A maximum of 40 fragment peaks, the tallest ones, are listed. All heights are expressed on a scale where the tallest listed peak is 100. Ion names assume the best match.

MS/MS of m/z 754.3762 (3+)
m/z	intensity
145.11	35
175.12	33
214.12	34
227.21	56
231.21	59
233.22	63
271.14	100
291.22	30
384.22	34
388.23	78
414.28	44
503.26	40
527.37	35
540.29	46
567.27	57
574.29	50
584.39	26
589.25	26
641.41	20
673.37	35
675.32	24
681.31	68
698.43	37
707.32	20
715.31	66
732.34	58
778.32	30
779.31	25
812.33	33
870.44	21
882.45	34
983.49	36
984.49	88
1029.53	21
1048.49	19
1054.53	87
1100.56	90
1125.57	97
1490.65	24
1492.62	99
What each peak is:
y1 +R	175.12
y3 +NV	388.23
y4 +N[Deamidated]	503.26
y5 +A	574.29
y6 +V	673.37
y9 +NNM[Oxidation]	1048.49
b3 +[iTRAQ4plex]-VIG	414.28
b4 +L	527.37
b5 +G	584.39
b6 +G	641.41
b7 +G	698.43
b10 +GC[Carbamidomethyl]N	1029.53
b11 +A	1100.56
y8-CH4SO	870.44
y9-CH4SO	984.49
whole tag	145.11
What it could be:
1. [iTRAQ4plex]-VIGLGGGGC[Carbamidomethyl]NAINNM[Oxidation]VAN[Deamidated]NVR, very strong
Modified residues: an iTRAQ 4-plex tag on the N-terminus, carbamidomethylation on C9, oxidation on M15 and deamidation on N18
Elemental formula: C89[13C]3H157N30[15N]O31S2
Calculated monoisotopic mass: 2260.1174 Da
Mass error: -4.7 ppm
Cleavages seen: 13 of 20
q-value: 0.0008
Order not fixed by the main ion series: V1-G3, G8-N10, N13-M15, N19-V20

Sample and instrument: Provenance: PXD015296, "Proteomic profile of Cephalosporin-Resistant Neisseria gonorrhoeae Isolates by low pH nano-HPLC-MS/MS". The sample derives from Neisseria gonorrhoeae. The study compares the whole-cell proteomes of three extended-spectrum cephalosporin-resistant Neisseria gonorrhoeae clinical isolates with the susceptible reference strain ATCC 49226 to explore resistance mechanisms. All four strains were labelled with iTRAQ 4plex, mixed, and fractionated by high-pH reversed-phase chromatography before low-pH nano-LC-MS/MS. Conditions of this sample: material: cells; medium: GC agar; time: 20 h growth; extract: whole-cell lysate, tryptic peptides; itraq channels: reference strain ATCC 49226 (114) and three cephalosporin-resistant clinical isolates (115, 116, 117). Protease used: trypsin. Mass spectrometer used: Q Exactive.